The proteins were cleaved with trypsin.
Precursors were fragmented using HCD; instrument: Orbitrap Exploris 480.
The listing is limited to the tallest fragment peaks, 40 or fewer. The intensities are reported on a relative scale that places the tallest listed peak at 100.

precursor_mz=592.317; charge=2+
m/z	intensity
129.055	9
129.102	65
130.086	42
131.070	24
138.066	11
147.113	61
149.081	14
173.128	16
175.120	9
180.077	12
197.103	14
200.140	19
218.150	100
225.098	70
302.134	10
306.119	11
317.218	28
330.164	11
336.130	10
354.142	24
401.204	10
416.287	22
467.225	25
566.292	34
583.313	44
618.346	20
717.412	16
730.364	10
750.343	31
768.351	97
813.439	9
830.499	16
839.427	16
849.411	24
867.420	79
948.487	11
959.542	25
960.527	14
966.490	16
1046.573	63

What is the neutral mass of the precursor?
1182.619 Da; that is (m/z − 1.00728) times 2.

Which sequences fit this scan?
HSELVSDVVAK
Certainty: 99%

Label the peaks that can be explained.
218.150: y2 | 768.351: b7 | 867.420: b8 | 225.098: b2 | 129.102: y1-H2O | 1046.573: y10 | 147.113: y1 | 583.313: precursor-H2O^2+ | 130.086: y1-NH3 | 566.292: b5 | 750.343: b7-H2O | 317.218: y3 | 959.542: y9 | 467.225: b4 | 354.142: b3 | 849.411: b8-H2O | 416.287: y4 | 618.346: y6 | 200.140: y2-H2O | 717.412: y7 | 839.427: a8 | 830.499: y8 | 966.490: b9 | 197.103: a2 | 948.487: b9-H2O | 330.164: internal-SEL | 401.204: internal-VSDV | 302.134: internal-VSD | 336.130: b3-H2O

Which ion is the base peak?
Identity of m/z 218.150: y2 - the last 2 residues (AK), charge 1+.

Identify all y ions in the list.
y1, y2, y3, y4, y6, y7, y8, y9 and y10.

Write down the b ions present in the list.
b2, b3, b4, b5, b7, b8 and b9.

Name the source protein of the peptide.
C2H2-type domain-containing protein (AXG93_638s1280, A0A176W536), residues 723 to 733 (other genes whose proteins hold it: 1).